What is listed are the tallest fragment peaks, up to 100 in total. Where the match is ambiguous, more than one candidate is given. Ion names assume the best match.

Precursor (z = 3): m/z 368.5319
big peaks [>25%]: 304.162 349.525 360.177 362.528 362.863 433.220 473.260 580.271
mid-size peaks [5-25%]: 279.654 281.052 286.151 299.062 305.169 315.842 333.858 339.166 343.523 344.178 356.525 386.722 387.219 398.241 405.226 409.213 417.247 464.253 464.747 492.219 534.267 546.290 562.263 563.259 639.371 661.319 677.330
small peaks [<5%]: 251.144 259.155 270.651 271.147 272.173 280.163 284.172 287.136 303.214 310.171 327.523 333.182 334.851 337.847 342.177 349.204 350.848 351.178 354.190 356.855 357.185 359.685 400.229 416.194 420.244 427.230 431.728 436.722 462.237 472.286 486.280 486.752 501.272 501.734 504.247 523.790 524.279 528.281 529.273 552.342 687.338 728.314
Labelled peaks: 304.162 [y2], 417.247 [y3], 546.290 [y4], 661.319 [y5], 409.213 [y6²⁺], 473.260 [y7²⁺], 315.842 [y7³⁺], 349.525 [y8³⁺], 279.654 [b5²⁺], 687.338 [b6], 344.178 [b6²⁺], 286.151 [y2-H2O], 287.136 [y2-NH3], 528.281 [y4-H2O], 464.253 [y7-H2O²⁺], 464.747 [y7-NH3²⁺], 270.651 [b5-H2O²⁺], 362.528 [prec-H2O³⁺], 400.229 [int KRD], 529.273 [int KRDE], 362.863 [prec-H2O³⁺ iso1]
Candidates, best first:
1) GTKRDEIER: 99%
Modified residues: none
Molecular formula: C44H78N16O17
Mass error: +0.7 ppm
Bond coverage: 7 of 8
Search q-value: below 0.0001
Observed mass: 1102.574 Da

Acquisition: Proteolysis was carried out with trypsin. Fragmentation was carried out by HCD, with Orbitrap Exploris 480 as the instrument.